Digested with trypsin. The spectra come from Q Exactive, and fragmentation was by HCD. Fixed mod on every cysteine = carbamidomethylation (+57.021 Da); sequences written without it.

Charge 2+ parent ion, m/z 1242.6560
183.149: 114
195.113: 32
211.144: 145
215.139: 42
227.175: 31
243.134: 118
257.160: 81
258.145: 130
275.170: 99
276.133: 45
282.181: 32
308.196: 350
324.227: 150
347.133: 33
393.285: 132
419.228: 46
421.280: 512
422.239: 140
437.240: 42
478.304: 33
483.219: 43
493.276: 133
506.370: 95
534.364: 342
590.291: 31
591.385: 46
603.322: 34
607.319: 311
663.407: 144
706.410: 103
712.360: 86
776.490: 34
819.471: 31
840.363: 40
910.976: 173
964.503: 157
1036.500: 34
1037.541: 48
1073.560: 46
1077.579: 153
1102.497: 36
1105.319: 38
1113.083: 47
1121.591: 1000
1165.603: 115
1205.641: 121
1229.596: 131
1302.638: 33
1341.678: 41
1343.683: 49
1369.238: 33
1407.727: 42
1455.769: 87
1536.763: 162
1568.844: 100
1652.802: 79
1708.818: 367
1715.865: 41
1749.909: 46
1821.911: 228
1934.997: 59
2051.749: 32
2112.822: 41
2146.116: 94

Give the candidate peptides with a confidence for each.
IEPPLIIGDEEIQW(+31.99)LVNAFQK
Assignment confidence: 90%
Alternatives: none

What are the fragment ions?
[(275.170, "y2"), (422.239, "y3"), (493.276, "y4"), (607.319, "y5"), (819.471, "y7"), (1037.541, "y8"), (1165.603, "y9"), (1407.727, "y11"), (1536.763, "y12"), (1708.818, "y14"), (1821.911, "y15"), (1934.997, "y16"), (1121.591, "y19^2+"), (243.134, "b2"), (437.240, "b4"), (663.407, "b6"), (776.490, "b7"), (1077.579, "b10"), (257.160, "y2-H2O"), (258.145, "y2-NH3"), (590.291, "y5-NH3"), (1113.083, "y19-NH3^2+"), (419.228, "b4-H2O"), (215.139, "a2"), (183.149, "int PL-CO"), (195.113, "int PP"), (211.144, "int PL"), (227.175, "int LI"), (276.133, "int FQ"), (308.196, "int PPL"), (324.227, "int PLI"), (347.133, "int QW(+31.99)"), (421.280, "int PPLI"), (534.364, "int PPLII"), (591.385, "int PPLIIG")]

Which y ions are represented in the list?
y2, y3, y4, y5, y7, y8, y9, y11, y12, y14, y15, y16 and y19.